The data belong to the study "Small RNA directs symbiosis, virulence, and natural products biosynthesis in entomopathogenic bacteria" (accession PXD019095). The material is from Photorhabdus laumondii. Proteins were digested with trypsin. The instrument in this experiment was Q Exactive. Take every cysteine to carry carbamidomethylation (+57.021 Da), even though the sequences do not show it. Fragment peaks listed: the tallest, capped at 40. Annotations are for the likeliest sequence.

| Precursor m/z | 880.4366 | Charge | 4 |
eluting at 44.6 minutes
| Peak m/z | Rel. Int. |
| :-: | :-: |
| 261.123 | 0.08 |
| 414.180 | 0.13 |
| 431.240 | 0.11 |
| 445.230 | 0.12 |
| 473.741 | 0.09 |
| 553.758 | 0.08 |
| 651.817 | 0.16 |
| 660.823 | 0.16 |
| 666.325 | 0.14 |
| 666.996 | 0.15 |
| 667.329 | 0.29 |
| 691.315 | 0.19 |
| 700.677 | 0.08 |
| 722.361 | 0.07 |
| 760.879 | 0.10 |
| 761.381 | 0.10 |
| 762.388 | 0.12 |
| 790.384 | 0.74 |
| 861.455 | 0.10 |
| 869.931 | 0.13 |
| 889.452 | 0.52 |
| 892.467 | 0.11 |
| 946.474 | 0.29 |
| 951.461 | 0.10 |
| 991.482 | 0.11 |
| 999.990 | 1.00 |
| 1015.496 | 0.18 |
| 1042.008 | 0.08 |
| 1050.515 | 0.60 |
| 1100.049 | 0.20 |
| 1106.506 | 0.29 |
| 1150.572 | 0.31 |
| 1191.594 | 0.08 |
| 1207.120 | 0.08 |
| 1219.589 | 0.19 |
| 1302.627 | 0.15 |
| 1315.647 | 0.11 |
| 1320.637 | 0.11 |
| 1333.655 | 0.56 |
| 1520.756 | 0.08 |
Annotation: y3 at 431.24, y5 at 722.36, y7 at 892.47, y11 at 1333.66, y11²⁺ at 667.33, y14²⁺ at 869.93, y15²⁺ at 951.46, y16²⁺ at 999.99, y16³⁺ at 667.00, y17²⁺ at 1050.52, y17³⁺ at 700.68, y18²⁺ at 1100.05, y19²⁺ at 1150.57, y20²⁺ at 1207.12, y22²⁺ at 1315.65, b6 at 691.32, b7 at 790.38, b8 at 889.45, b8²⁺ at 445.23, b9 at 946.47, b9²⁺ at 473.74, b10 at 1106.51, b10²⁺ at 553.76, b11 at 1219.59, b12 at 1320.64, b12²⁺ at 660.82, b14 at 1520.76, b14²⁺ at 760.88, y17-NH3²⁺ at 1042.01, b12-H2O at 1302.63, b12-H2O²⁺ at 651.82, a7 at 762.39, a8 at 861.46, a11 at 1191.59, int. PY at 261.12, int. PYYNK at 666.33, b14²⁺ isotope at 761.38
Candidate: RFENSGVVGCLTVTPYYNKPSQEGLYQHFK - near certain, 99%
Monoisotopic mass: 3517.7089 Da
Precursor error: +2.4 ppm
Explained intensity: 95%
Cleavages seen: 15 of 29
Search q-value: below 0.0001
Precursor neutral mass: 3517.717 Da
Order not shown by the fragments: R1-G6, Y17-K19, P20-E23, G24-L25, Y26-Q27, H28-K30